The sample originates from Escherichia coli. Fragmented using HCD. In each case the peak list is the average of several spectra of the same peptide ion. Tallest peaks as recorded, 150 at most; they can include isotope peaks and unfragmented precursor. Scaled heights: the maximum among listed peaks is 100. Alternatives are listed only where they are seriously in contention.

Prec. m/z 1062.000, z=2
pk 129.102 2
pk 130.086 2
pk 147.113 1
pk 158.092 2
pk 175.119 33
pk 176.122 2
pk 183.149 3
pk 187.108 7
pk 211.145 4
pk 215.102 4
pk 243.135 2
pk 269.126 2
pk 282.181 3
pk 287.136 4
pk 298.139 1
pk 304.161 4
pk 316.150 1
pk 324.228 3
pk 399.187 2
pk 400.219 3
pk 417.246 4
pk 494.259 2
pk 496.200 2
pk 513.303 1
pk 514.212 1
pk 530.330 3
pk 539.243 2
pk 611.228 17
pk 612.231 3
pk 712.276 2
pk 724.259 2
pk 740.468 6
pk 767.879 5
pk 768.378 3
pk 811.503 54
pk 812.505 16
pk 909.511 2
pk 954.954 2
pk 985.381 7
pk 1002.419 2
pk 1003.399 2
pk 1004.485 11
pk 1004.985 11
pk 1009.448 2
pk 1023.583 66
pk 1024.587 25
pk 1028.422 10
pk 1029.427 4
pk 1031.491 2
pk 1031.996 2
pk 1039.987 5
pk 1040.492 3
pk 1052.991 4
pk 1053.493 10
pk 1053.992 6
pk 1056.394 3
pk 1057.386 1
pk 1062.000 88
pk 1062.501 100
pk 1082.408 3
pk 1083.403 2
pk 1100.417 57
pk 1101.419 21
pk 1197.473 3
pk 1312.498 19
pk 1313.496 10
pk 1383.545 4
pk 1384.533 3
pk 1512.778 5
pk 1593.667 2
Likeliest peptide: DVTTGDTLC[Carbamidomethyl]DPDAPIILER with a sodium ion in place of a proton (+21.982 Da) (unlocalised) [0.99]
Assignments: y1 175.119; y2 304.161; y3 417.246; y4 530.330; y6 740.468; y7 811.503; y9 1023.583; y13 1512.778; b5 496.200; b6 611.228; b7 712.276; b10 1100.417; b11 1197.473; b12 1312.498; b13 1383.545; b15 1593.667; y1-NH3 158.092; y2-NH3 287.136; y3-NH3 400.219; y4-NH3 513.303; y8-NH3 909.511; b10-H2O 1082.408; precursor-H2O²⁺ 1052.991; precursor-NH3²⁺ 1053.493; precursor²⁺ 1062.000; int PI-CO 183.149; int PI 211.145; int LE 243.135; int API 282.181; int PII 324.228; int PDAPI 494.259; y1 isotope 176.122; b6 isotope 612.231; y7 isotope 812.505; y9 isotope 1024.587; precursor-NH3²⁺ isotope 1053.992; precursor²⁺ isotope 1062.501; b10-H2O isotope 1083.403; b10 isotope 1101.419; b12 isotope 1313.496; b13 isotope 1384.533